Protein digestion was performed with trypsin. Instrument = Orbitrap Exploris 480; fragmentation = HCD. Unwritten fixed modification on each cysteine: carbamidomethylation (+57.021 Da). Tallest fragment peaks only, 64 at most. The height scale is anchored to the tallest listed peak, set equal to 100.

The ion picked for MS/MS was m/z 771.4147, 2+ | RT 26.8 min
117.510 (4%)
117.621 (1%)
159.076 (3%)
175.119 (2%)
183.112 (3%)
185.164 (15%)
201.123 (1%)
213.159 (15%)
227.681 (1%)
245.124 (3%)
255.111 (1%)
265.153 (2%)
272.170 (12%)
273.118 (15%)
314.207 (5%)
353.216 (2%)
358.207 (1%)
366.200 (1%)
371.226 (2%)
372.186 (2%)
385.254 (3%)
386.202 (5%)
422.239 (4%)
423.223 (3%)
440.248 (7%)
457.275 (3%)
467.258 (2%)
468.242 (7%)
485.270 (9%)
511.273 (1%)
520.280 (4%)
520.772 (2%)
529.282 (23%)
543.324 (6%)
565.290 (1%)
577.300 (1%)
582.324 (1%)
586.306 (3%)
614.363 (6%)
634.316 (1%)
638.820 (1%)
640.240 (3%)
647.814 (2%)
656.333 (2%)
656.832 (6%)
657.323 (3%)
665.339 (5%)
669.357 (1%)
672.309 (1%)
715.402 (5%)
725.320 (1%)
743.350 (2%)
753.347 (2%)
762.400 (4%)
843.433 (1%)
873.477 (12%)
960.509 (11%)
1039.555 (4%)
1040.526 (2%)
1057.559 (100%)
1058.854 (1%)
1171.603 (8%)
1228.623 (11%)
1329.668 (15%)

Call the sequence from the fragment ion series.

In neutral form, the 2+ precursor at m/z 771.4147 has a mass of 1540.815 Da.

Start at 19.018 (water plus a proton) and follow the y series from the C-terminus:
y1 175.119: +156.101 = R
y2 272.170: +97.051 = P
y3 385.254: +113.084 = L/I
y5 543.324: +158.070 = perhaps A + S, or G + T (order unknown)
y6 614.363: +71.039 = A
y7 715.402: +101.039 = T
y9 873.477: +158.075 = perhaps A + S, or G + T (order unknown)
y10 960.509: +87.032 = S
y11 1057.559: +97.050 = P
y12 1171.603: +114.044 = N
y13 1228.623: +57.020 = G
y14 1329.668: +101.045 = T
End of the y ladder to MH+: 212.15 = perhaps L/I + V (order unknown)

With a proton (1.007) as the starting point, the b ladder from the N-terminus reads:
b2 213.159: +212.152 = perhaps L/I + V (order unknown)
b3 314.207: +101.048 = T
b4 371.226: +57.019 = G
b5 485.270: +114.044 = N
b6 582.324: +97.054 = P
b7 669.357: +87.033 = S

Result: <212.152>TGNPS<158.075>TA<158.070>LPR, incomplete where a mass is shown. L stands for leucine or isoleucine, which have the same mass.

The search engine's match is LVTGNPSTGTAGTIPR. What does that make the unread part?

The gap of 212.152 is LV, calculated 212.152.
The gap of 158.075 is TG, calculated 158.069.
The gap of 158.070 is GT, calculated 158.069.
The peptide's calculated mass is 1540.821 Da.

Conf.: 0.99
Peak identities: y1 at 175.12; y2 at 272.17; y3 at 385.25; y5 at 543.32; y6 at 614.36; y7 at 715.40; y9 at 873.48; y10 at 960.51; y11 at 1057.56; y11++ at 529.28; y12 at 1171.60; y12++ at 586.31; y13 at 1228.62; y14 at 1329.67; y14++ at 665.34; b2 at 213.16; b3 at 314.21; b4 at 371.23; b5 at 485.27; b6 at 582.32; b7 at 669.36; y11-H2O at 1039.56; y11-NH3 at 1040.53; y11-H2O++ at 520.28; y11-NH3++ at 520.77; y12-H2O++ at 577.30; y14-H2O++ at 656.33; y14-NH3++ at 656.83; b4-H2O at 353.22; b5-H2O at 467.26; b5-NH3 at 468.24; b6-NH3 at 565.29; a2 at 185.16; a5 at 457.28; parent-H2O++ at 762.40; internal TG at 159.08; internal VT-H2O at 183.11; internal VT at 201.12; internal TGN at 273.12; internal VTGN at 372.19